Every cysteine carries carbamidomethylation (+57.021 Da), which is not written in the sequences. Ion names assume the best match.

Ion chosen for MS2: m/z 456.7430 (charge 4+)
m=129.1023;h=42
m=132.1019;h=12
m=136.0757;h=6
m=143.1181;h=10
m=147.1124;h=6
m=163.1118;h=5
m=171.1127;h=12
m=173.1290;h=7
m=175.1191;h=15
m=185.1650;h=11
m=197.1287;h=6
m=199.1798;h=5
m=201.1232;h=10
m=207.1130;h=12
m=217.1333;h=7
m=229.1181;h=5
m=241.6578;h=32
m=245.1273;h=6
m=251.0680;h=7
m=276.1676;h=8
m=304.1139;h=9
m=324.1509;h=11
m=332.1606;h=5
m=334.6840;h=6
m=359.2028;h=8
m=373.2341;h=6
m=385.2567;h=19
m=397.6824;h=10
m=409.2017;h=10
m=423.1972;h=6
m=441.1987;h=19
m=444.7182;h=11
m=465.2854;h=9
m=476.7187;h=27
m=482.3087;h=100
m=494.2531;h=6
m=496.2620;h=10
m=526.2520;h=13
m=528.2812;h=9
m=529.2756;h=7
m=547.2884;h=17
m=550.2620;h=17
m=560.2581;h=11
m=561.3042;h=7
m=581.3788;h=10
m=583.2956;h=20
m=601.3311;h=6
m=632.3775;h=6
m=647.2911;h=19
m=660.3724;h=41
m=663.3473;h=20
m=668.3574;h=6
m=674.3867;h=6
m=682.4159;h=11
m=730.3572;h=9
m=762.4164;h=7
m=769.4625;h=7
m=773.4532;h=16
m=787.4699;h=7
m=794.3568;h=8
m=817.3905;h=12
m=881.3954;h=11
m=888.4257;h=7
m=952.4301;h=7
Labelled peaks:
- y1 +R, 175.1191
- y2 +T, 276.1676
- y3 +M[Oxidation], 423.1972
- y4 +H, 560.2581
- y5 +S, 647.2911
- y5^2, 324.1509
- y6 +F, 794.3568
- y6^2, 397.6824
- y7 +S, 881.3954
- y7^2, 441.1987
- y8 +A, 952.4301
- y8^2, 476.7187
- y9^2 +V, 526.2520
- b5, 547.2884
- b6 +I, 660.3724
- b7 +I, 773.4532
- y3-64, 359.2028
- y4-64, 496.2620
- y5-64, 583.2956
- y6-64, 730.3572
- y7-64, 817.3905
- y7-64^2, 409.2017
- y8-64, 888.4257
- y8-64^2, 444.7182
- y9-64^2, 494.2531
- b5-18, 529.2756
- a2, 129.1023
- a6, 632.3775
Peptide call: VGFKDIIVASFSHM[Oxidation]TR
Certainty: 99%
Other possibilities: none close
Monoisotopic mass: 1822.9400 Da; Precursor error: +1.6 ppm; Matched intensity: 47%; Bonds covered: 11 of 15; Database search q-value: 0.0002; Stretches of unproven order: V1-D5
Looks chimeric with: IKPFSLTVPPLR (3+, m/z 456.62): y3 385.2567, y4 482.3087, y5 581.3788, b7 787.4699

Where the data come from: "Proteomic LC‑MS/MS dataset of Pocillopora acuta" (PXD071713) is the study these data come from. Organism of origin: Pocillopora acuta. The study asks which coral proteins change at the onset of metamorphosis, from swimming planula to the metamorphosis-committed settler (stage 4). Pools of larvae from distinct brooding Pocillopora acuta parent colonies were sampled at both stages to consider maternal carry-over effects. Conditions of this sample: material: whole larvae (pool of 10); time: stage 4 settler. The proteins had been digested by trypsin. Fragmentation: HCD; instrument: Q Exactive HF.